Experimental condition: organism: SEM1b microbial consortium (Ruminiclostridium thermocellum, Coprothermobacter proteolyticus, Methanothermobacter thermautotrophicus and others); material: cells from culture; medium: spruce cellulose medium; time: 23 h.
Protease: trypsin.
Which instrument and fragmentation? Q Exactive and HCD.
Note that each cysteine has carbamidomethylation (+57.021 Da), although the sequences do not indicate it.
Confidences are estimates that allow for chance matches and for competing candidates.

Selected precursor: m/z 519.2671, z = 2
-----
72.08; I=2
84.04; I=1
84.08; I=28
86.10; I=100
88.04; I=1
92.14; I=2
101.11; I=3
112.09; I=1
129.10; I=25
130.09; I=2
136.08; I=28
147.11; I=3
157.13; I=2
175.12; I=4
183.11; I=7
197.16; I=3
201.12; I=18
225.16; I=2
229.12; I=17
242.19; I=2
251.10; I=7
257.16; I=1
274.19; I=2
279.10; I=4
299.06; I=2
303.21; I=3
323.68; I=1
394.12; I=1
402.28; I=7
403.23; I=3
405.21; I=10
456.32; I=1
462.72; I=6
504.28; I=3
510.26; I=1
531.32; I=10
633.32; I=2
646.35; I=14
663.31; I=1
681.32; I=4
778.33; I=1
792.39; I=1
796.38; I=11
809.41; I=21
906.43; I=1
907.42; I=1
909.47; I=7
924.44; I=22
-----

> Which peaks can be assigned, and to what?
147.11 is y1; 303.21 is y2; 402.28 is y3; 531.32 is y4; 646.35 is y5; 323.68 is y5++; 809.41 is y6; 405.21 is y6++; 924.44 is y7; 462.72 is y7++; 229.12 is b2; 129.10 is y1-H2O; 130.09 is y1-NH3; 257.16 is y4-H2O++; 792.39 is y6-NH3; 906.43 is y7-H2O; 907.42 is y7-NH3; 201.12 is a2; 510.26 is precursor-H2O++; 251.10 is internal DY-CO; 279.10 is internal DY; 394.12 is internal DYD; 72.08 is V immonium; 84.04 is E-H2O immonium; 84.08 is K-NH3 immonium; 86.10 is L/I immonium; 88.04 is D immonium; 101.11 is K immonium; 112.09 is R-NH3 immonium; 136.08 is Y immonium

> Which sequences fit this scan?
IDYDEVRK, probability 0.99

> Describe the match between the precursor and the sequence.
The m/z should be 519.2667 in theory, so the error is +0.7 ppm.

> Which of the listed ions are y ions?
y1, y2, y3, y4, y5, y6 and y7.

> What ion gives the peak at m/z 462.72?
m/z 462.72, ion y7++, the last 7 residues (DYDEVRK), charge 2+.

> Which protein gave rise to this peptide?
Serine hydroxymethyltransferase (glyA, A3DEB1, Acetivibrio thermocellus), residues 153 to 160 (not unique: other genes encoding it, 3).